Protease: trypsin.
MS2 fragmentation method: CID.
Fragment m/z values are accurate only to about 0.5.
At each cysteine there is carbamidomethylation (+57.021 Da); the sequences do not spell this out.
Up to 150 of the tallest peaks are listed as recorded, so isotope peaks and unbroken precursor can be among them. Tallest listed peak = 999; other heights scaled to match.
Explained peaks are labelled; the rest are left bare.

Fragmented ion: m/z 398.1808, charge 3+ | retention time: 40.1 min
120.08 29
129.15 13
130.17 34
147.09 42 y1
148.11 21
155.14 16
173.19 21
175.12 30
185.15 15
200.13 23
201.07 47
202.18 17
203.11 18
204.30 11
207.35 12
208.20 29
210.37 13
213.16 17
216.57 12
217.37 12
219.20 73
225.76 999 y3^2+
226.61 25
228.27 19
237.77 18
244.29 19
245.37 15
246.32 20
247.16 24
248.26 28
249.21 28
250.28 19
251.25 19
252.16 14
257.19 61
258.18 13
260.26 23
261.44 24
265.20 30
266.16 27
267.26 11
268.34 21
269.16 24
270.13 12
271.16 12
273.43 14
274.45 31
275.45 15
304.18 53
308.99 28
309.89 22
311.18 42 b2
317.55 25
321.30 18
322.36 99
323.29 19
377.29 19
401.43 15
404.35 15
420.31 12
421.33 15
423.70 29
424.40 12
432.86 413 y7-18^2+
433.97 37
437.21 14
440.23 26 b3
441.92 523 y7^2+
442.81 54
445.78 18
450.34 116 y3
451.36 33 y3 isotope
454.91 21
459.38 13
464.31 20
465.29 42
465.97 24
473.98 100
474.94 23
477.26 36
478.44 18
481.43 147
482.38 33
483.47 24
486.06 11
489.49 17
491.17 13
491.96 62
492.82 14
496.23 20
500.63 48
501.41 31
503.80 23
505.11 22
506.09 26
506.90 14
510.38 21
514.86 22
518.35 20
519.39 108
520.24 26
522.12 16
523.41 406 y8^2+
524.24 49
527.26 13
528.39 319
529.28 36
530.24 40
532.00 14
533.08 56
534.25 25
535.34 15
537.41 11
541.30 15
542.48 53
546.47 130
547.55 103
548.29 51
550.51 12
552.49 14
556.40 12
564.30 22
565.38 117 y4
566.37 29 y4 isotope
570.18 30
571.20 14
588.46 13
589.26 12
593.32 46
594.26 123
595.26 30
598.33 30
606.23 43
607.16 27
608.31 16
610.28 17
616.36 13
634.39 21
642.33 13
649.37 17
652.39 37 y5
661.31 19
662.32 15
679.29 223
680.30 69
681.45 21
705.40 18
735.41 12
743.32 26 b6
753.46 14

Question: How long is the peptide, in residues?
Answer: 9 residues in total.

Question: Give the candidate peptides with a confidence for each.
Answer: M[Oxidation]YETSDFRK, probability 99%

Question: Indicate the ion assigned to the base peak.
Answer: m/z: 225.76 | Ion: y3^2+ | Description: the last 3 residues (FRK), charge 2+

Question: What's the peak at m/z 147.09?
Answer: Peak at m/z 147.09, assigned y1: the last residue (K), charge 1+.